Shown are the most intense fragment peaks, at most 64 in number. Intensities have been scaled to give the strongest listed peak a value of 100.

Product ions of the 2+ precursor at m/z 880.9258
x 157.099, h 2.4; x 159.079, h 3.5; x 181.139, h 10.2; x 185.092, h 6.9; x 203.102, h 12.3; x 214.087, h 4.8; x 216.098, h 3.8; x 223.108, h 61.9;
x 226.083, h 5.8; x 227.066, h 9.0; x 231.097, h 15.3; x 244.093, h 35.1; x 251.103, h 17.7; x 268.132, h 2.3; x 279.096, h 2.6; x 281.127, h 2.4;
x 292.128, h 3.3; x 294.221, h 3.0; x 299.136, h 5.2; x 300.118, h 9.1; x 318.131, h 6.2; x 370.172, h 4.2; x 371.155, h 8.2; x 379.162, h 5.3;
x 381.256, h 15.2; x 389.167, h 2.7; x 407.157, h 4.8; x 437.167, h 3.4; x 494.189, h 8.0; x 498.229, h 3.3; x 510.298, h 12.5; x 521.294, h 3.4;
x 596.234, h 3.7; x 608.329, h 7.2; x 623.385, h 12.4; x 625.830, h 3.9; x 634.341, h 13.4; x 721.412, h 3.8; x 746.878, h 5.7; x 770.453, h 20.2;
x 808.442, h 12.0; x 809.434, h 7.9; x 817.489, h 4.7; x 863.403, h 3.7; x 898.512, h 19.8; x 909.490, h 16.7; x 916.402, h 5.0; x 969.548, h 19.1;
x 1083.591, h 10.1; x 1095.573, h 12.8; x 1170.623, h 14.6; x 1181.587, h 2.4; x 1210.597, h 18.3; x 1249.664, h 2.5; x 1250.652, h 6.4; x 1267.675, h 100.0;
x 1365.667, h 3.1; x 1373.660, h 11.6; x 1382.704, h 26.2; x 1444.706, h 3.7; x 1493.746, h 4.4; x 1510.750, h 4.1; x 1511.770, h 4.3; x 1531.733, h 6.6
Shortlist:
#1 SYQDPSNAQFLESIR[Label:13C(6)], probable
Modified residues: a heavy SILAC label on R15; Monoisotopic mass: 1759.8473 Da; Explained intensity: 70%; Backbone bonds with an ion: 13 of 14; Residues the ladder does not order: S1-Y2
Peaks accounted for: 157.099 = int PS-CO, 181.139 = y1, 185.092 = int PS, 216.098 = int QD-CO, 223.108 = a2, 244.093 = int QD, 251.103 = b2, 281.127 = int PSN-H2O, 292.128 = int YQ, 294.221 = y2, 299.136 = int PSN, 300.118 = int DPS, 370.172 = int PSNA, 379.162 = b3, 381.256 = y3, 407.157 = int YQD, 494.189 = b4, 498.229 = int PSNAQ, 510.298 = y4, 623.385 = y5, 625.830 = y11-NH3²⁺, 634.341 = y11²⁺, 746.878 = y13-H2O²⁺, 770.453 = y6, 898.512 = y7, 969.548 = y8, 1083.591 = y9, 1170.623 = y10, 1249.664 = y11-H2O, 1250.652 = y11-NH3, 1267.675 = y11, 1365.667 = y12-NH3, 1382.704 = y12, 1493.746 = y13-NH3, 1510.750 = y13

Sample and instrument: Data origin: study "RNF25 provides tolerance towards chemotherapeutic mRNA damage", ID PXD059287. The sample derives from Homo sapiens. Sample details: strain: HAP1; material: cells; dose: 5 µM; time: 4 hours; extract: diGly (ubiquitin remnant) peptide enrichment. Protease: trypsin. Which instrument and fragmentation? Q Exactive Plus and HCD.